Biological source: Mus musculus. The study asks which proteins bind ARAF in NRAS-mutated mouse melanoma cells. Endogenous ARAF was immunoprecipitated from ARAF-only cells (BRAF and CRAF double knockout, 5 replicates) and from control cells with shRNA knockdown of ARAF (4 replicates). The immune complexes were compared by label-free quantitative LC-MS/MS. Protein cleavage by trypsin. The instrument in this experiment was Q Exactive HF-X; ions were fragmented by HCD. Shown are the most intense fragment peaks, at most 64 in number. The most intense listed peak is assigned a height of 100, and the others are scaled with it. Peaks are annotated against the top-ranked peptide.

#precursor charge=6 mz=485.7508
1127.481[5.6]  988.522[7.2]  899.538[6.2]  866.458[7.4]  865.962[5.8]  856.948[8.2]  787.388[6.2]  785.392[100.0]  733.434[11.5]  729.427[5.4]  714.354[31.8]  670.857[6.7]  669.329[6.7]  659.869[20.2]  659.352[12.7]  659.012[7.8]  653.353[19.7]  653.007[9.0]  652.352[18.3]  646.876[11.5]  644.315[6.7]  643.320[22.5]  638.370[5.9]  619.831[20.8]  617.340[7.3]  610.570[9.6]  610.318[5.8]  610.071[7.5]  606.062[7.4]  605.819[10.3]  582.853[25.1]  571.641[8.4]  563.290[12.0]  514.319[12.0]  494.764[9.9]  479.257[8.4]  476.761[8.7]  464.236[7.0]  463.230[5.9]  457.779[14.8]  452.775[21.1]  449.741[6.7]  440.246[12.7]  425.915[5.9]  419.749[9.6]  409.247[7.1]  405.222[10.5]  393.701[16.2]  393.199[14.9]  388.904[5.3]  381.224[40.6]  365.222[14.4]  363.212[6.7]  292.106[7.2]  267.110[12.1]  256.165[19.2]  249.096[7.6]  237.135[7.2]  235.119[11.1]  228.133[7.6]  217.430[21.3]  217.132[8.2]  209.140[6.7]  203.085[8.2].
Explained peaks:
729.43,y6+
365.22,y6++
457.78,y8++
514.32,y9++
582.85,y10++
388.90,y10+++
646.88,y11++
228.13,b3+
638.37,y11-NH3++
First choice: GVAM[Oxidation]NPVEHPFGGGNHQHIGKPSTIRR
Est. probability: 0.15
Alternatives: GVAMNPVEHPFGGGNH[Oxidation]QHIGKPSTIRR (confidence 0.15)
Neutral mass: 2908.461 Da